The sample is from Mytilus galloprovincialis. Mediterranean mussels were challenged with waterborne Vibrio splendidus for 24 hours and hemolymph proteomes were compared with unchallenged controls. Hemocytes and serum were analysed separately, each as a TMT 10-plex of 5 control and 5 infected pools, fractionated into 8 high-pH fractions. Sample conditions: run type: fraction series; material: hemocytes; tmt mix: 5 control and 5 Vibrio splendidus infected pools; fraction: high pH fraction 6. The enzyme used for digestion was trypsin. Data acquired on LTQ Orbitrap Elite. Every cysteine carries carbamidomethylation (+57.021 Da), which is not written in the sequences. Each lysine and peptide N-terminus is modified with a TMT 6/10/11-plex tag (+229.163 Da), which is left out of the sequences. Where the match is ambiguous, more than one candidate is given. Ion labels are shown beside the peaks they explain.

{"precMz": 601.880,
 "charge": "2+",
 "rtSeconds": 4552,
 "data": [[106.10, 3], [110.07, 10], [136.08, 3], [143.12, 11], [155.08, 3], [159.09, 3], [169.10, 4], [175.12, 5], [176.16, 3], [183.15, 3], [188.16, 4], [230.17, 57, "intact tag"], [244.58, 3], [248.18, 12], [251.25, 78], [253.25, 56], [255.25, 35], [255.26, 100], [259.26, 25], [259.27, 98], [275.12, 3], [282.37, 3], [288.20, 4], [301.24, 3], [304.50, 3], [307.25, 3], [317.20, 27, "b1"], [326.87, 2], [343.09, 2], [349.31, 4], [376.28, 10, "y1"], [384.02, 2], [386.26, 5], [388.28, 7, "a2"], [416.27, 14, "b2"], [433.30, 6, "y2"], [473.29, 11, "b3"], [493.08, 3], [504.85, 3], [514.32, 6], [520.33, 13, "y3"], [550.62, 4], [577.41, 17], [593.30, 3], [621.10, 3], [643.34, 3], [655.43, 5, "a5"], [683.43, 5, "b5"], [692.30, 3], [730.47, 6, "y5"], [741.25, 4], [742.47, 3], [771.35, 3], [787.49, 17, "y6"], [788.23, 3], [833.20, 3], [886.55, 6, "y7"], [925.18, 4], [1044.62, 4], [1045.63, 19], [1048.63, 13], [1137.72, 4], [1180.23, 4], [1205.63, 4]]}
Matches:
1) SVGPISGK [99%]
Modifications: only the fixed ones
Formula: C48[13C]8H97N11[15N]2O15
Share of listed intensity explained: 23%
Bonds covered: 6 of 7
Protein: Cytochrome c oxidase assembly factor 6 (MGAL_10B063698, A0A8B6BWF7)
Location: 4-11
Species: Mytilus galloprovincialis
Observed mass: 1201.745 Da
Order taken from the database: P4-I5